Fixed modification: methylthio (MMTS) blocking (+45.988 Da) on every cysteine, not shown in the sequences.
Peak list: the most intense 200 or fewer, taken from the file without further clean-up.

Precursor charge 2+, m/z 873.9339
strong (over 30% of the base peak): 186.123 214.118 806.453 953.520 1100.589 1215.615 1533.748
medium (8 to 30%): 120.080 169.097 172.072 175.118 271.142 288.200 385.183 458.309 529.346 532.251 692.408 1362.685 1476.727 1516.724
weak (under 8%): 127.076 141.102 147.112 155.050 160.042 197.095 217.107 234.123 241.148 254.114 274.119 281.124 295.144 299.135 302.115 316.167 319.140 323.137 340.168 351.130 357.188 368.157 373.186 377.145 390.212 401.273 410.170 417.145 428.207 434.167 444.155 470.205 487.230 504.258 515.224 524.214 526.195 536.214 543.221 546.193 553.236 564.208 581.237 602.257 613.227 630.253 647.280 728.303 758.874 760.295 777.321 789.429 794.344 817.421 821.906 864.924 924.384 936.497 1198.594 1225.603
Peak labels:
175.118 → y1 +R
288.200 → y2 +L
458.309 → y4 +GI
529.346 → y5 +A
692.408 → y6 +Y
806.453 → y7 +N
953.520 → y8 +F
1100.589 → y9 +F
1215.615 → y10 +D
1362.685 → y11 +F
1476.727 → y12 +N
1533.748 → y13 +G
214.118 → b2 +NV
271.142 → b3 +G
385.183 → b4 +N
532.251 → b5 +F
647.280 → b6 +D
794.344 → b7 +F
789.429 → y7-NH3
936.497 → y8-NH3
1198.594 → y10-NH3
1516.724 → y13-NH3
197.095 → b2-NH3
254.114 → b3-NH3
368.157 → b4-NH3
515.224 → b5-NH3
630.253 → b6-NH3
777.321 → b7-NH3
924.384 → b8-NH3
186.123 → a2
357.188 → a4
504.258 → a5
864.924 → precursor-H2O++
172.072 → int GN
295.144 → int FF
319.140 → int GNF
377.145 → int NFD
410.170 → int FDF
434.167 → int GNFD
524.214 → int NFDF
120.080 → F immonium
First choice: NVGNFDFFNYAGILR [high, 99%]
Elemental formula: C82H115N21O22
Calculated mass: 1745.8526 Da
Error: +0.4 ppm
Share of listed intensity explained: 86%
Source protein: Beta-glucuronidase (HPBE_LOCUS13996, A0A183FZ52)
Measured neutral mass: 1745.853 Da

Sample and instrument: Source organism: Heligmosomoides polygyrus bakeri. Sample conditions: material: excretory-secretory products; time: L4 stage (6 days post infection). Proteolysis was carried out with trypsin. The experiment used LTQ Orbitrap Elite as its mass spectrometer.